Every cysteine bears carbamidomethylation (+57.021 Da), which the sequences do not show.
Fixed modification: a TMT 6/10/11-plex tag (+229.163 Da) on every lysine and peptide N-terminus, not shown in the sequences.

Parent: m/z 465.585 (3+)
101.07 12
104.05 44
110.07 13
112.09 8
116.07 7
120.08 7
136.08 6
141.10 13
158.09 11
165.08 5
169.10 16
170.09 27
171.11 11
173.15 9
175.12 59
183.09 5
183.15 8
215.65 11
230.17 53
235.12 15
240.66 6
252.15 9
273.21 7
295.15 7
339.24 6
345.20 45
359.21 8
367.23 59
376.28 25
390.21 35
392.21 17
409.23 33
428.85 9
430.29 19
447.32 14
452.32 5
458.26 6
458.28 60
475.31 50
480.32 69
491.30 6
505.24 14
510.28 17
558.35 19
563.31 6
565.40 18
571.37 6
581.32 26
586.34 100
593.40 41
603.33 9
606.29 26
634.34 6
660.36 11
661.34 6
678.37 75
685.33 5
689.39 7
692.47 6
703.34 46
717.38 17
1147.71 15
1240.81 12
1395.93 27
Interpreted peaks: y1 +R = 175.12; y3 +PH = 409.23; y4 +T = 510.28; y5 +A = 581.32; y6 +P = 678.37; b1 +D = 345.20; b2 +I = 458.28; b3 +Q = 586.34; b4 +M = 717.38; y1-NH3 = 158.09; y2-NH3 = 295.15; y3-NH3 = 392.21; y5-H2O = 563.31; y6-H2O = 660.36; y6-NH3 = 661.34; a2 = 430.29; a3 = 558.35; a4 = 689.39; internal PA-CO = 141.10; internal PA = 169.10; internal PH = 235.12; imm. Q = 101.07; imm. M = 104.05; imm. H = 110.07; imm. R-NH3 = 112.09; intact tag = 230.17
Ranking:
  DIQMPATPHR [confident, 99%]
PTMs: only the fixed ones; Chemical formula: C57[13C]4H100N17[15N]O17S; Calculated monoisotopic mass: 1393.7339 Da; Bonds covered: 8 of 9; From protein: Aerobic-type carbon monoxide dehydrogenase homolog, large subunit (coxL1, Q0KEI3); Protein positions: 772-781; Precursor neutral mass: 1393.733 Da; Order not fixed by the main ion series: P8-H9

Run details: The specimen is from Cupriavidus necator H16. Sample conditions: strain: H16; material: cells. Enzyme used for proteolysis: trypsin. Acquisition instrument: Q Exactive. The software merged each recognised isotope cluster into one peak at charge 1.